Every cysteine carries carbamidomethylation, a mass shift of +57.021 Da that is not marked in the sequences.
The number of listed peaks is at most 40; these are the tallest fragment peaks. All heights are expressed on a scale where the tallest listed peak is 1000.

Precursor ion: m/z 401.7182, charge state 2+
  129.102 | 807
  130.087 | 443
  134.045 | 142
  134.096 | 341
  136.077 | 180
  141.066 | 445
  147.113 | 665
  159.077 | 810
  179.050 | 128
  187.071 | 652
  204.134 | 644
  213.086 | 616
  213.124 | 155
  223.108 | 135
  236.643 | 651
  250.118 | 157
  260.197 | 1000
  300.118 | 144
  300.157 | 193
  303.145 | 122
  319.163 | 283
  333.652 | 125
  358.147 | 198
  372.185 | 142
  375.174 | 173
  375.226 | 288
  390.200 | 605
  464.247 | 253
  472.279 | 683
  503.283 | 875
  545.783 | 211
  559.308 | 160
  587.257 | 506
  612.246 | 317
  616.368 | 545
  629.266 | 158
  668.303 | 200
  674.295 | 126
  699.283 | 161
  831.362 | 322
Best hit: GEILADGK (secure)
Mods: none
Molecular formula: C34H59N9O13
Theoretical neutral mass: 801.4232 Da
Mass error: -1.7 ppm
Explained intensity: 45%
Cleavages seen: 6 of 7
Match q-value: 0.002
Protein: DNA, SC009 (AO090009000315, Q2UUH2)
Protein's organism: Aspergillus oryzae
Observed mass: 801.422 Da
Order not shown by the fragments: G1-E2
Fragment annotation: 129.102 = y1-H2O; 130.087 = y1-NH3; 147.113 = y1; 159.077 = a2; 187.071 = b2; 204.134 = y2; 300.157 = b3; 319.163 = y3; 372.185 = y4-H2O; 390.200 = y4; 503.283 = y5; 616.368 = y6

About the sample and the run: Species in the dataset: Lathyrus oleraceus and Aspergillus oryzae RIB40. Peptides were generated by digestion with trypsin. Instrument of acquisition: Orbitrap Exploris 480.